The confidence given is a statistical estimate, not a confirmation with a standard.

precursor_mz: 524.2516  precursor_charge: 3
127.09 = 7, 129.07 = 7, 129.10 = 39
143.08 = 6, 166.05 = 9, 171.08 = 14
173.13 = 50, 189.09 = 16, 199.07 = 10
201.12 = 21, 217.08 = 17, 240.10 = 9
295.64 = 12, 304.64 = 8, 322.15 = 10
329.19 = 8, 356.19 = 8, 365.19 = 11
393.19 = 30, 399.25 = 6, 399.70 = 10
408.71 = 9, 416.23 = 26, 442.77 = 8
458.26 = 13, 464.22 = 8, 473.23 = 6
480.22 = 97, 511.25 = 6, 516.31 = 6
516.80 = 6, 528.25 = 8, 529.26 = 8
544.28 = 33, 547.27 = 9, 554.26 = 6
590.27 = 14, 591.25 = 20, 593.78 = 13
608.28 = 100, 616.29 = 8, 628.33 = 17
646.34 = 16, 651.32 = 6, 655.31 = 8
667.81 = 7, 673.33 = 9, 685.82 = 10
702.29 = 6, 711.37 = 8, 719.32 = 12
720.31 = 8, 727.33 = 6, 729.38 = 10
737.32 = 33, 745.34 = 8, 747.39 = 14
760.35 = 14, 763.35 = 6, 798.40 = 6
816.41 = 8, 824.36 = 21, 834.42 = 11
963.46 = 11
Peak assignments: 166.05: y(1), 322.15: y(2), 393.19: y(3), 480.22: y(4), 608.28: y(5), 304.64: y(5)^2+, 737.32: y(6), 824.36: y(7), 685.82: y(12)^2+, 201.12: b(2), 458.26: b(4), 646.34: b(6), 747.39: b(7), 834.42: b(8), 963.46: b(9), 329.19: y(3)-64, 416.23: y(4)-64, 544.28: y(5)-64, 590.27: y(5)-18, 591.25: y(5)-17, 295.64: y(5)-18^2+, 673.33: y(6)-64, 719.32: y(6)-18, 760.35: y(7)-64, 628.33: b(6)-18, 729.38: b(7)-18, 365.19: b(7)-18^2+, 816.41: b(8)-18, 408.71: b(8)-18^2+, 473.23: b(9)-18^2+, 616.29: b(12)-18^2+, 173.13: a(2), 171.08: internal ST-18, 189.09: internal ST, 199.07: internal ES-18, 217.08: internal ES
Match: SLKESTTSEQSARM[Oxidation]
How sure: firm, 99%
Calculated monoisotopic mass: 1569.7305 Da
Precursor mass error: +1.6 ppm
Share of listed intensity explained: 76%
Cleavages seen: 10 of 13
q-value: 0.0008
Protein: ATP synthase F(1) complex subunit gamma, mitochondrial (ATP5F1C, P36542)
Location: 241-254
Measured neutral mass: 1569.733 Da
Stretches of unproven order: S1-L2, K3-E4, S5-T6

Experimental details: The specimen is from Homo sapiens. The sample: extract: HLA-I bound peptides (immunoprecipitation). The experiment did not involve protease digestion of the sample. The instrument was Orbitrap Fusion Lumos, and the fragmentation method was HCD.